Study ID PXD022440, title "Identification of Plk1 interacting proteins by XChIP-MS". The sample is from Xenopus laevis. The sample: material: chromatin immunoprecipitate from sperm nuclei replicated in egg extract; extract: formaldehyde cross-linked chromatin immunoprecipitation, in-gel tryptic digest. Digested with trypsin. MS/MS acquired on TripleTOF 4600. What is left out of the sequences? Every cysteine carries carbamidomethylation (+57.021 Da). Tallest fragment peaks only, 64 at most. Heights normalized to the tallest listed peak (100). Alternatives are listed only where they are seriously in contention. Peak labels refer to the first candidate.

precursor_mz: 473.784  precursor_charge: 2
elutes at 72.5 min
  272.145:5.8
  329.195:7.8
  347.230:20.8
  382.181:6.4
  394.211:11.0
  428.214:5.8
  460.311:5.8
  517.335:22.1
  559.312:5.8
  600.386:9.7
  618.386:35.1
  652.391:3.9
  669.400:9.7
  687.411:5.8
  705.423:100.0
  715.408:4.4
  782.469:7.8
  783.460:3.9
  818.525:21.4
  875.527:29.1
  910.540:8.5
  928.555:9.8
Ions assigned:
y7: 705.423
y6: 618.386
y9: 875.527
y5: 517.335
y3: 347.230
y4: 460.311
y7-H2O: 687.411
What it could be:
#1 AGLSTGLSLK (near certain)
Chemical formula: C41H75N11O14
Matched intensity: 64%
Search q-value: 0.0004
From protein: Very long-chain specific acyl-CoA dehydrogenase, mitochondrial (acadvl.L, A0A1L8H4A9)